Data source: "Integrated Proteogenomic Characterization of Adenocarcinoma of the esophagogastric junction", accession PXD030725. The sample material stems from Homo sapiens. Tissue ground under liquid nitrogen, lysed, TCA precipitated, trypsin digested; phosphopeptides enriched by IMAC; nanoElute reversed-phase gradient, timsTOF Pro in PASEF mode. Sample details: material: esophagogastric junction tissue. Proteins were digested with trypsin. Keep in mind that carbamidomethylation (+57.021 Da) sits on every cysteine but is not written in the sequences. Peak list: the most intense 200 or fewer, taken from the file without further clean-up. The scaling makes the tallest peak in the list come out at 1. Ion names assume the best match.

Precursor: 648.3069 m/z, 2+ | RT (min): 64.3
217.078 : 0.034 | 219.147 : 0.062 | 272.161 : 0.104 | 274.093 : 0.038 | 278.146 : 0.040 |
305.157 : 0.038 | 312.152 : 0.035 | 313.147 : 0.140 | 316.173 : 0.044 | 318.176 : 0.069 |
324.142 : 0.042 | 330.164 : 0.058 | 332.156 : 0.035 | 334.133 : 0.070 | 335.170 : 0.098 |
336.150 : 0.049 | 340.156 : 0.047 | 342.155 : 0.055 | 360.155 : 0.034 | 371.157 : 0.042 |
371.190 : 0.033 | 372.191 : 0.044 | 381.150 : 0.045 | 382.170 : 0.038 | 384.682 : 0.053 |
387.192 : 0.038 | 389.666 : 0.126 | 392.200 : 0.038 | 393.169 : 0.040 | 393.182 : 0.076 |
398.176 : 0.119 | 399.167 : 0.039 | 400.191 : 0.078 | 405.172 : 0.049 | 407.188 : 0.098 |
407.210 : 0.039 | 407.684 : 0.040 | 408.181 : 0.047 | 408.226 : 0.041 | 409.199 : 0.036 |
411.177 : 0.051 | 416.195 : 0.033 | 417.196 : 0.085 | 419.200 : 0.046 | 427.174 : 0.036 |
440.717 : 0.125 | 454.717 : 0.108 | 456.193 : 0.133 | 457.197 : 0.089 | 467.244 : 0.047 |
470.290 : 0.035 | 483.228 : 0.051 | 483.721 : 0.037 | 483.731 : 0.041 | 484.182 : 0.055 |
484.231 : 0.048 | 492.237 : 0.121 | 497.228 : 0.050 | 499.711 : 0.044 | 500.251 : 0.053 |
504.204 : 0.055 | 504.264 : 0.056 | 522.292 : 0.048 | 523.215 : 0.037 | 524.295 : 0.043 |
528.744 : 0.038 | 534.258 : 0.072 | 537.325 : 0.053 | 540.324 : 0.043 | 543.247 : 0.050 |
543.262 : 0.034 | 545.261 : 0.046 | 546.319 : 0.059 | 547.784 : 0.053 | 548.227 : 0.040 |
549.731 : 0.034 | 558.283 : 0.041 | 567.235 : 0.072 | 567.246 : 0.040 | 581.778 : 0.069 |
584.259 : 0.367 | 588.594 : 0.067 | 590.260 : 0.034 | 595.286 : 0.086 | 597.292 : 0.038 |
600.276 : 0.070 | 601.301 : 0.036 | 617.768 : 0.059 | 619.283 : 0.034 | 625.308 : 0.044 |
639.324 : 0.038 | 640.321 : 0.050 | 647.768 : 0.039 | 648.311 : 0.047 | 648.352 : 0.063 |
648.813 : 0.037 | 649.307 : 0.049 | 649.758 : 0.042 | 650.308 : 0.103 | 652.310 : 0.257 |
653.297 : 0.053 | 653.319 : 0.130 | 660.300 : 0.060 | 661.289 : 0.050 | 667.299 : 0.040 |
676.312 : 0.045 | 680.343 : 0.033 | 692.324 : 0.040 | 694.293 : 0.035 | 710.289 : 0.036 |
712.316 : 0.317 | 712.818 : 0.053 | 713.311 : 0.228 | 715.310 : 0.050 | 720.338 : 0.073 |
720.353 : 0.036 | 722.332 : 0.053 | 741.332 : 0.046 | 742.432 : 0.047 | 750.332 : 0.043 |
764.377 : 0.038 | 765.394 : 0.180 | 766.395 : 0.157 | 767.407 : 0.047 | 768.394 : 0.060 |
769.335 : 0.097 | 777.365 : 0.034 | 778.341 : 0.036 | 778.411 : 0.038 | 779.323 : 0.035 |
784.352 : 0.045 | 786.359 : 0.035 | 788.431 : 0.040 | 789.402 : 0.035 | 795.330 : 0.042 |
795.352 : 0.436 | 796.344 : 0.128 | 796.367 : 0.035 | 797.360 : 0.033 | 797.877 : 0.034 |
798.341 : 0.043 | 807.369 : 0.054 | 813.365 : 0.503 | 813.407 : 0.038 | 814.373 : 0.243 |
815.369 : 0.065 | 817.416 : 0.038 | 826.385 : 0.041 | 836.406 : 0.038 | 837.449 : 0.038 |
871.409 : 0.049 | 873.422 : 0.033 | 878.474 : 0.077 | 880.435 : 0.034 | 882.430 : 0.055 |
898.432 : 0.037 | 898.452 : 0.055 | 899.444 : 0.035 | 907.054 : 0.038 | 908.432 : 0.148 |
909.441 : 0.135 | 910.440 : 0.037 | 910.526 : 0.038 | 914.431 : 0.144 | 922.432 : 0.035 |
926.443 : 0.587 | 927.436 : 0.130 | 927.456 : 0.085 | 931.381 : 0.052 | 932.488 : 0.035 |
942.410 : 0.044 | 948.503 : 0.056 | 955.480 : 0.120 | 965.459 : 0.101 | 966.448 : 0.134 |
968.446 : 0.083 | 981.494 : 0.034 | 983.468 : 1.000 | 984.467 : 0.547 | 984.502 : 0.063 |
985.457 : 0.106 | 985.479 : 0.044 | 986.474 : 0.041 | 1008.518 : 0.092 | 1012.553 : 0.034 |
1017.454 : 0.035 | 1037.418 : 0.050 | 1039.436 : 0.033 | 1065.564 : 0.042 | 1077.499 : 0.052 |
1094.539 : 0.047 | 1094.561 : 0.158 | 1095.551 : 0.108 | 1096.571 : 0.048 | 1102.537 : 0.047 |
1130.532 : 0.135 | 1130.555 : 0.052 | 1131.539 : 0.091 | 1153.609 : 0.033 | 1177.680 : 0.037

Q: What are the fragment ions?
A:
342.155	b3 +HGF
456.193	b4 +N
584.259	b5 +Q
712.316	b6 +Q
813.365	b7 +T
407.188	b7++
926.443	b8 +L
983.468	b9 +G
492.237	b9++
1130.532	b10 +F
324.142	b3-H2O
567.235	b5-NH3
694.293	b6-H2O
795.352	b7-H2O
796.344	b7-NH3
398.176	b7-H2O++
908.432	b8-H2O
454.717	b8-H2O++
965.459	b9-H2O
966.448	b9-NH3
483.228	b9-H2O++
483.721	b9-NH3++
898.452	a8
1102.537	a10
648.311	parent++
272.161	internal-TLG
483.731	b9-H2O++ M+1
484.231	b9-H2O++ M+2
648.813	parent++ M+1
814.373	b7 M+1
815.369	b7 M+2
909.441	b8-H2O M+1
910.440	b8-H2O M+2
984.467	b9 M+1
985.479	b9 M+2
1131.539	b10 M+1

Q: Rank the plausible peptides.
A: HGFNQQTLGFF
How sure: confident, 99%

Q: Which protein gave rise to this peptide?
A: CAAX prenyl protease 1 homolog (ZMPSTE24, O75844), residues 153 to 163.

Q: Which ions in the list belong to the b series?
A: b3, b4, b5, b6, b7, b8, b9 and b10.

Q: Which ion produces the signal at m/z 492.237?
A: Assignment for m/z 492.237: b9++, i.e. the first 9 residues (HGFNQQTLG), charge 2+.

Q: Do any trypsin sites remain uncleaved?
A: Count: 0.